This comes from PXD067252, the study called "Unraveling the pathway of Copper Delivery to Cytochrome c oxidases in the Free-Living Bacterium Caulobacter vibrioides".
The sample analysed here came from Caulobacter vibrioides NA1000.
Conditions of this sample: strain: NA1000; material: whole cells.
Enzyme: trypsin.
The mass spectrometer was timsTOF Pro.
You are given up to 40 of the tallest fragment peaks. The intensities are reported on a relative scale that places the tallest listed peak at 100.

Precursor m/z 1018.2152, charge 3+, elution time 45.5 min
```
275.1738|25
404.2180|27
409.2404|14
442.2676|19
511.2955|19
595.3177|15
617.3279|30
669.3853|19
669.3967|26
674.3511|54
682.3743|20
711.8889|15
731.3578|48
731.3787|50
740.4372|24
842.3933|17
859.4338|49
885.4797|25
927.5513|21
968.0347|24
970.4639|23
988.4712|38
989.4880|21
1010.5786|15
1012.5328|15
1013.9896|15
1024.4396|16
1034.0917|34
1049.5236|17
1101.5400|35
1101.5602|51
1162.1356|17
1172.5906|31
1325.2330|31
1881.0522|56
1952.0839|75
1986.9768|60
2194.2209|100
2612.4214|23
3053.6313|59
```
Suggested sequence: LVSAAQVASMKPGSILVDLAIEQGGNVEGAK (0.90)
Modified residues: none
Error: -1.2 ppm
Bonds covered: 12 of 30
Source protein: NAD(P) transhydrogenase subunit alpha part 1 (CCNA_03414, A0A0H3CC88)
Observed mass: 3051.624 Da
Residues the ladder does not order: L1-A5, Q6-V7, S9-L19, N26-V27, G29-K31
What each peak is:
m/z 275.17: y(3)
m/z 404.22: y(4)
m/z 442.27: b(5)
m/z 617.33: y(6)
m/z 669.40: b(7)
m/z 674.35: y(7)
m/z 711.89: b(15)-H2O++
m/z 731.36: y(8)
m/z 740.44: b(8)
m/z 842.39: y(9)-NH3
m/z 859.43: y(9)
m/z 968.03: b(20)-NH3++
m/z 970.46: y(10)-H2O
m/z 988.47: y(10)
m/z 1012.53: precursor-NH3+++
m/z 1101.56: y(11)
m/z 1172.59: y(12)
m/z 1325.23: b(27)++
m/z 1881.05: b(19)
m/z 1952.08: b(20)
m/z 2194.22: b(22)